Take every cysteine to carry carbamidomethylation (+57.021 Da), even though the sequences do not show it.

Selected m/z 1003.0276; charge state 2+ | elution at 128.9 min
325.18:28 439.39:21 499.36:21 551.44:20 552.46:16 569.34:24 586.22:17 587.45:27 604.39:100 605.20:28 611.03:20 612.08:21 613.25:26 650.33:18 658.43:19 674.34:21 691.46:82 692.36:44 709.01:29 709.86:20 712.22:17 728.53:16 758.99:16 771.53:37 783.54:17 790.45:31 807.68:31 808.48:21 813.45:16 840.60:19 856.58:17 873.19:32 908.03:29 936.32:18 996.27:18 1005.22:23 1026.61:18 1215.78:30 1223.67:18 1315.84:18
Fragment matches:
- y_6, 604.39
- y_7, 691.46
- y_7 isotope, 692.36
- b_7, 771.53
- y_8, 790.45
- b_11, 1215.78
- b_3-H2O, 325.18
- y_6 isotope, 605.20
- y_6-NH3, 587.45
- b_5, 569.34
- b_4-NH3, 439.39
- y_7-NH3, 674.34
- b_5-H2O, 551.44
- a_8, 840.60
Best hit: QITIIDSPSFIVSPLNSSS
Reliability: 80%
Measured neutral mass: 2004.041 Da

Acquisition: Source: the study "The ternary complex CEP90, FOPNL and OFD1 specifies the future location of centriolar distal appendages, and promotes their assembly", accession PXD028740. The sample analysed here came from Homo sapiens. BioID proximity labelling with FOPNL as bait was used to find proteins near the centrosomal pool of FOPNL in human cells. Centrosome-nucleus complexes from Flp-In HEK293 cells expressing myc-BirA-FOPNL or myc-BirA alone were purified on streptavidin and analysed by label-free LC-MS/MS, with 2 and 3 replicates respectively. Protease used: trypsin. Spectra were recorded on Orbitrap Fusion using CID fragmentation. Low-resolution MS/MS; allow 0.5 m/z on fragment masses.